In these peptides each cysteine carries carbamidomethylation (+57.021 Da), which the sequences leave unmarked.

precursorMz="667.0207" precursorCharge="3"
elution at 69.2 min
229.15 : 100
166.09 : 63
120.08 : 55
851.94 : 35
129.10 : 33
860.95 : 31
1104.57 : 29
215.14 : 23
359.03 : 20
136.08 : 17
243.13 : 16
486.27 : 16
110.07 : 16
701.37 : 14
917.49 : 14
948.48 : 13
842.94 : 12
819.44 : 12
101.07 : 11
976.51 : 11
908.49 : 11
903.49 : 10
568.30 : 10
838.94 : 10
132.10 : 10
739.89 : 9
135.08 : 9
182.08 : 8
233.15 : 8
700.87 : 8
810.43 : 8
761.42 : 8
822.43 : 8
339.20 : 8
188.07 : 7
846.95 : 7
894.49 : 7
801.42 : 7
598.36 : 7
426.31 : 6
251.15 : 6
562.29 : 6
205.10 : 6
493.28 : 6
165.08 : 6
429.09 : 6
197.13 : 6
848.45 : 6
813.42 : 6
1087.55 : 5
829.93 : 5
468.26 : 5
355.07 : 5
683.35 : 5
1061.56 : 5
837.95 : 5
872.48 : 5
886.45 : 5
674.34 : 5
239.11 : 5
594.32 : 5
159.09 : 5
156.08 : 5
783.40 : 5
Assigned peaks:
166.09: y1
120.08: imm. F
851.94: b15-H2O++
860.95: b15++
215.14: a2
243.13: b2
110.07: imm. H
917.49: b16++
948.48: y8
819.44: y7
908.49: b16-H2O++
810.43: b14++
822.43: y14++
801.42: y7-H2O
493.28: b4
813.42: y14-H2O++
1061.56: y9
594.32: b5
Candidate: ELIHTKSEIEGRPETIF
Confidence: very strong, 99%
Lower-ranked matches: n/a
Modifications: none
Mass error: -1.0 ppm
Protein match: Rho guanine nucleotide exchange factor TIAM2 (TIAM2, Q8IVF5)
Taxon: Homo sapiens
Order not shown by the fragments: E1-L2, K6-E8, G11-E14
Probably mixed in: KAILGDYSQQPL, 2+, precursor 666.86. Ions: y1 132.10, y2 229.15, b4 426.31, b6 598.36, b7 761.42, b8 848.45, b9 976.51, b10 1104.57

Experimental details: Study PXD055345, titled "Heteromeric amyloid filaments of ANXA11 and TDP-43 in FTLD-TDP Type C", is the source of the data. Source species: Homo sapiens. Proteolytic enzyme: chymotrypsin. Spectra from Q Exactive Plus, fragmentation method HCD.